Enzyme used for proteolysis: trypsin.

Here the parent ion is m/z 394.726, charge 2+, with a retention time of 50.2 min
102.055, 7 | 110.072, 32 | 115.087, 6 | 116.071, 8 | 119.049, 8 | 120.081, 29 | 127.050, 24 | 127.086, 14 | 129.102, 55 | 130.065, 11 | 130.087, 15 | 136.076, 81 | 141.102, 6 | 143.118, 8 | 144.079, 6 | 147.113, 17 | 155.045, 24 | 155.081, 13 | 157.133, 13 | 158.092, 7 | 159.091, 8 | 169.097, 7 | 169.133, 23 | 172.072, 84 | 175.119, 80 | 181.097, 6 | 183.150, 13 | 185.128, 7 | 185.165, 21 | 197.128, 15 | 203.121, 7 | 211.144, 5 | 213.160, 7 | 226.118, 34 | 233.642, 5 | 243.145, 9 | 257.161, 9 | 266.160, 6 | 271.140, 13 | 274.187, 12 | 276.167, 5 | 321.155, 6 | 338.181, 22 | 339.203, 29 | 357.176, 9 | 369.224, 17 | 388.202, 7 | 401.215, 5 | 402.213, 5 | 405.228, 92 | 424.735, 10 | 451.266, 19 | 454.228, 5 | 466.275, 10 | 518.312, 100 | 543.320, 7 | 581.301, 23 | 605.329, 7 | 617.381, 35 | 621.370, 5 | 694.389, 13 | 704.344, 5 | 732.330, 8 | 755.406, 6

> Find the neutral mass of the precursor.
787.437 Da, i.e. (m/z − 1.00728) × 2.

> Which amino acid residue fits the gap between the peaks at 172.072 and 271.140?
That is a gap of 99.068, so it matches valine (V) (residue mass 99.068).

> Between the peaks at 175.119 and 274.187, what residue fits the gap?
The separation is 99.068, consistent with valine (V) at residue mass 99.068.

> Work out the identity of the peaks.
144.079 a2 | 155.045 b2-NH3 | 158.092 y1-NH3 | 172.072 b2 | 175.119 y1 | 243.145 a3 | 257.161 y2-NH3 | 271.140 b3 | 274.187 y2 | 388.202 y3-NH3 | 405.228 y3 | 518.312 y4 | 617.381 y5

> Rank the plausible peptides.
{"GNVIMVR": "secure"}

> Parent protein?
Ankyrin-1 (Ank1, Q02357), residues 246 to 252.

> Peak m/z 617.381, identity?
That's y5 at m/z 617.381, in other words the last 5 residues (VIMVR), charge 1+.

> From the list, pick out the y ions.
y1, y2, y3, y4 and y5.

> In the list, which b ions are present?
b2 and b3.